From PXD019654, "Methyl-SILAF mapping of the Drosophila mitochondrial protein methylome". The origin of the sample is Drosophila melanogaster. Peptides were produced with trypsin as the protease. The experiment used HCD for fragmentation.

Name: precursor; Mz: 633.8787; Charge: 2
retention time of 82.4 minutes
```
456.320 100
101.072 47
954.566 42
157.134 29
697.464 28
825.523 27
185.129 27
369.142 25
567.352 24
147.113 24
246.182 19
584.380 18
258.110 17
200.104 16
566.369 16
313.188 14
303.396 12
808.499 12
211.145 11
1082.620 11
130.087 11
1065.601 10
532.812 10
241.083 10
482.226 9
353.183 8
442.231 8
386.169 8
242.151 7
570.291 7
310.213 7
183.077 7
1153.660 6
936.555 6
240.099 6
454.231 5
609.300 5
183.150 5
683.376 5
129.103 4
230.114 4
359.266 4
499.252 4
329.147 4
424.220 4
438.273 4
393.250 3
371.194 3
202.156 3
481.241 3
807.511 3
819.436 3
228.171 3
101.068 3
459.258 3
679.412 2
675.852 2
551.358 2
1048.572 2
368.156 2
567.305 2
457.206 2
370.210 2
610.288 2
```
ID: LAQEQIQPLVK
ID confidence: very high
Mass error: +6.7 ppm; Explained intensity: 83%; Bonds covered: 10 of 10; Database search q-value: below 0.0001; Neutral mass: 1265.743 Da; Order not shown by the fragments: none
Peaks accounted for: 101.07 (immonium Q), 129.10 (y1-H2O), 130.09 (y1-NH3), 147.11 (y1), 157.13 (a2), 183.15 (int. PL-CO), 185.13 (b2), 200.10 (int. AQ), 211.15 (int. PL), 228.17 (y2-H2O), 230.11 (int. QE-CO), 240.10 (int. QE-H2O), 242.15 (int. QI), 246.18 (y2), 258.11 (int. QE), 310.21 (int. PLV), 313.19 (b3), 329.15 (int. AQE), 353.18 (int. EQI-H2O), 359.27 (y3), 368.16 (int. QEQ-H2O), 370.21 (int. QIQ), 371.19 (int. EQI), 386.17 (int. QEQ), 424.22 (b4-H2O), 438.27 (int. QPLV), 442.23 (b4), 456.32 (y4), 457.21 (int. AQEQ), 499.25 (int. QEQI), 532.81 (y9-H2O++), 567.35 (y5-NH3), 570.29 (b5), 584.38 (y5), 683.38 (b6), 697.46 (y6), 808.50 (y7-NH3), 825.52 (y7), 936.56 (y8-H2O), 954.57 (y8), 1065.60 (y9-NH3), 1082.62 (y9), 1153.66 (y10)